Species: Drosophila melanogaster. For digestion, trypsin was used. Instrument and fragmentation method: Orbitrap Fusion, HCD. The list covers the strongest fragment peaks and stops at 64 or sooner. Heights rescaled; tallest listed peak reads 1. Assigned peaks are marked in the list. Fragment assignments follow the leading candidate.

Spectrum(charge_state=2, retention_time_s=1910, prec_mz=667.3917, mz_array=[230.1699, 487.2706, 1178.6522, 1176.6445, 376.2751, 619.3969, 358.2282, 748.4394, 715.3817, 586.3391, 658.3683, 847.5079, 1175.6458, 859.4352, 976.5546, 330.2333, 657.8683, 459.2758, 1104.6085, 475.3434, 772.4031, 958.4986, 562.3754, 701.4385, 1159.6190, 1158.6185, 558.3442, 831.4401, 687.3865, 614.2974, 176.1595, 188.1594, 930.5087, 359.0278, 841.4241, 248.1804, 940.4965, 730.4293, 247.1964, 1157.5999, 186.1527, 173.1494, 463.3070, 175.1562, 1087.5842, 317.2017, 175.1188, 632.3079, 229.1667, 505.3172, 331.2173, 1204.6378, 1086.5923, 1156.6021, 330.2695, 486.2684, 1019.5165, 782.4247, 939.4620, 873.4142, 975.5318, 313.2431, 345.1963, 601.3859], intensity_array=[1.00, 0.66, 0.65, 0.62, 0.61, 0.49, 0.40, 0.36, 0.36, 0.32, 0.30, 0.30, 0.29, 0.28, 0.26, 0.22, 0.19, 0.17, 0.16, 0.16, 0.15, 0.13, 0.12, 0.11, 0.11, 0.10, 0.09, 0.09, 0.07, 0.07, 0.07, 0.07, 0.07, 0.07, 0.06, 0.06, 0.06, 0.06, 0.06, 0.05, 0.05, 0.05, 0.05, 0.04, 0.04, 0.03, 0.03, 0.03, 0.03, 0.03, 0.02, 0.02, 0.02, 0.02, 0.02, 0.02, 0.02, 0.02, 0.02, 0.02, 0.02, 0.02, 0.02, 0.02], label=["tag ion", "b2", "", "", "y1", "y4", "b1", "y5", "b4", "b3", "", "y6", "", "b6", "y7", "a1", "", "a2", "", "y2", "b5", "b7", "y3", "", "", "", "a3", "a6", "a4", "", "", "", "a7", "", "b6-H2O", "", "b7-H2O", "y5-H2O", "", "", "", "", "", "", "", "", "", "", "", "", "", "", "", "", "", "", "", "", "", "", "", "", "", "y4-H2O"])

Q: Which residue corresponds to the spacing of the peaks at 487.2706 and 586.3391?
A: The gap comes to 99.0685. The residue that fits is valine (V), residue mass 99.0684.

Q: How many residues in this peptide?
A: Residue count: 8.

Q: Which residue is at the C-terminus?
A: Lysine, written K.

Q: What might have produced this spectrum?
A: (tmt)-QEVEGSVK(tmt) (prob. 99%)

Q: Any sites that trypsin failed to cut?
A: It has none.

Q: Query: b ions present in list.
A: b1, b2, b3, b4, b5, b6 and b7.

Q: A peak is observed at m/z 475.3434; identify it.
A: The peak at m/z 475.3434 is y2: the last 2 residues (VK), charge 1+.

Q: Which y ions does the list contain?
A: y1, y2, y3, y4, y5, y6 and y7.